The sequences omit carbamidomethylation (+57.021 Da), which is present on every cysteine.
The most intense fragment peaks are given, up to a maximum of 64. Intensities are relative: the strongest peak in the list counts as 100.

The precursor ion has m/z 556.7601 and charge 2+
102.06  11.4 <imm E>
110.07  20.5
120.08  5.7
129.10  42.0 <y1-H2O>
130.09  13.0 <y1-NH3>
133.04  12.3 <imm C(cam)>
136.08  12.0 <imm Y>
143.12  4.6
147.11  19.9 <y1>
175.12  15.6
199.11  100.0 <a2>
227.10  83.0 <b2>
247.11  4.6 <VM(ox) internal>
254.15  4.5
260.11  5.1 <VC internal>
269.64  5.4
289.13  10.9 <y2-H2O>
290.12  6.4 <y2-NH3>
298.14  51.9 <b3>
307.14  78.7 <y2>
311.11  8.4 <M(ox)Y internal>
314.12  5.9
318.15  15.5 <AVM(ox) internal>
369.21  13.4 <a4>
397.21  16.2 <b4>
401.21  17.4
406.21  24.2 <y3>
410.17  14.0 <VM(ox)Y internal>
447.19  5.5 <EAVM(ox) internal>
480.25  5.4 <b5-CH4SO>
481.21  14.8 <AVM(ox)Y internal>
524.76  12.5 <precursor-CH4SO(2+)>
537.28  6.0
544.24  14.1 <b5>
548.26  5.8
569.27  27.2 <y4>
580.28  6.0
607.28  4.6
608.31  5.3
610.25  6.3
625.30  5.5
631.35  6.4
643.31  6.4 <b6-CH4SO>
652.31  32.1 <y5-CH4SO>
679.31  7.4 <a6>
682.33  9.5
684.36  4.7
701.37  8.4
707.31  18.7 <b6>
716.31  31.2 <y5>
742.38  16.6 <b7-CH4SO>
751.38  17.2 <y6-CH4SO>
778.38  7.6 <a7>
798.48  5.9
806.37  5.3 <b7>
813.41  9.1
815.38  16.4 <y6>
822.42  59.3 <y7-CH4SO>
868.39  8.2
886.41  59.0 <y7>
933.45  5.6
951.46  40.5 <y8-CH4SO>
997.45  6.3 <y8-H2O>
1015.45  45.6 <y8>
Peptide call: PEAVM(ox)YVCK (confidence 99%)
Mods: oxidation on M5
Molecular formula: C48H77N11O15S2
Monoisotopic mass: 1111.5042 Da
Mass error: +1.3 ppm
Intensity explained: 85%
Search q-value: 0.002
Precursor neutral mass: 1111.506 Da
Residues whose order the peaks leave open: none

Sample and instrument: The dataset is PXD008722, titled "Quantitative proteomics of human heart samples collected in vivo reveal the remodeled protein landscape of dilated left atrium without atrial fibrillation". Sample: Homo sapiens. Sample details: material: right atrium biopsy; clinical group: mitral valve regurgitation; fraction: 10. Proteolytic enzyme: trypsin. The instrument was Q Exactive, and the fragmentation method was HCD.